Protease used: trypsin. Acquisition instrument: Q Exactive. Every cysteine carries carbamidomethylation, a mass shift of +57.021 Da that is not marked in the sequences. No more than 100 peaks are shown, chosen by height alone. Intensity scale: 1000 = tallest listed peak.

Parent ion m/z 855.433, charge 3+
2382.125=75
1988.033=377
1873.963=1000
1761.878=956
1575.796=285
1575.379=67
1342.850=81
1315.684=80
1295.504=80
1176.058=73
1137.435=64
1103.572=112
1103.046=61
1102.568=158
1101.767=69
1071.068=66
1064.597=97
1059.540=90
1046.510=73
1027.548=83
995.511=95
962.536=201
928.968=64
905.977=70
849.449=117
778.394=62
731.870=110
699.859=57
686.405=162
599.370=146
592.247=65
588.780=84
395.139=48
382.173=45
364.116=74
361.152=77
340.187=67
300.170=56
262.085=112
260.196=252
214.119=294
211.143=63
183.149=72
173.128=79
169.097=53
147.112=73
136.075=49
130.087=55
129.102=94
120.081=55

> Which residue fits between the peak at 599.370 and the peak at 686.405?
A difference of 87.035 is observed; it matches serine (S), residue mass 87.032.

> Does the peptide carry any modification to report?
Yes, report oxidation on M3 and oxidation on M10.

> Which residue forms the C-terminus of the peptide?
K = lysine.

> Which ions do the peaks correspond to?
| m/z | ion |
|---|---|
| 129.10 | y(1)-H2O |
| 130.09 | y(1)-NH3 |
| 136.08 | immonium Y |
| 147.11 | y(1) |
| 183.15 | PL-CO internal |
| 211.14 | PL internal |
| 214.12 | b(2) |
| 260.20 | y(2) |
| 262.09 | NM(ox) internal |
| 300.17 | LW internal |
| 340.19 | PLE internal |
| 361.15 | b(3) |
| 364.12 | M(ox)SE internal |
| 599.37 | y(5) |
| 686.41 | y(6) |
| 699.86 | y(12)-CH4SO²⁺ |
| 731.87 | y(12)²⁺ |
| 928.97 | y(15)-H2O²⁺ |
| 962.54 | y(8) |
| 1102.57 | b(9) |
| 1103.57 | b(9) isotope |
| 1315.68 | y(11) |
| 1575.80 | y(13) |
| 1761.88 | y(14) |
| 1988.03 | y(16) |

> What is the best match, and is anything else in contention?
VNM(ox)SEILWLM(ox)DHTLYSPLEIK
How sure: high

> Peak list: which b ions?
b2, b3 and b9.

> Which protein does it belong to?
Dynein axonemal heavy chain 7 (Dhc36C, A0A6H2EJG3), residues 620 to 640.

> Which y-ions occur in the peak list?
y1, y2, y5, y6, y8, y11, y12, y13, y14 and y16.